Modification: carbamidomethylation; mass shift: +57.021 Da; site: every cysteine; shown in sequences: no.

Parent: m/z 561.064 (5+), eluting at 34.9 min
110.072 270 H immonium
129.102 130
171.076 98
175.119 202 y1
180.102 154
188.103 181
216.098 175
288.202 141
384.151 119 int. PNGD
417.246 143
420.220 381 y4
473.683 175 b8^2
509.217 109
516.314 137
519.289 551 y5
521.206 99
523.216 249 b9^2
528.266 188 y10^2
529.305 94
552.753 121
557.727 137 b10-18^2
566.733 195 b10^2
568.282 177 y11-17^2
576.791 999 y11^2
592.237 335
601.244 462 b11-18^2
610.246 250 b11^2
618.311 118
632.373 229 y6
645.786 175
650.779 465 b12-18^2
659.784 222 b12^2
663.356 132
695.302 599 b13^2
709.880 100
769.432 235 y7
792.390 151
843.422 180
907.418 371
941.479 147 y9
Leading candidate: TM(+15.99)HGHDHNVSSVAIM(+15.99)PNGDHIVSASR 99%
PTMs: oxidation on M2 and oxidation on M15
Formula: C114H181N39O40S2
Intensity explained: 67%
Source protein: Platelet-activating factor acetylhydrolase IB subunit beta (PAFAH1B1, P43034)
Neutral mass: 2800.284 Da

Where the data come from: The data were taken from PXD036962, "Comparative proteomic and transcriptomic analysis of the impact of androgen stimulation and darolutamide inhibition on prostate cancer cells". This one is from Homo sapiens. Sample conditions: strain: VCaP; material: prostate cancer cell line. Enzyme used for proteolysis: trypsin. Fragmentation: HCD; instrument: Q Exactive Plus.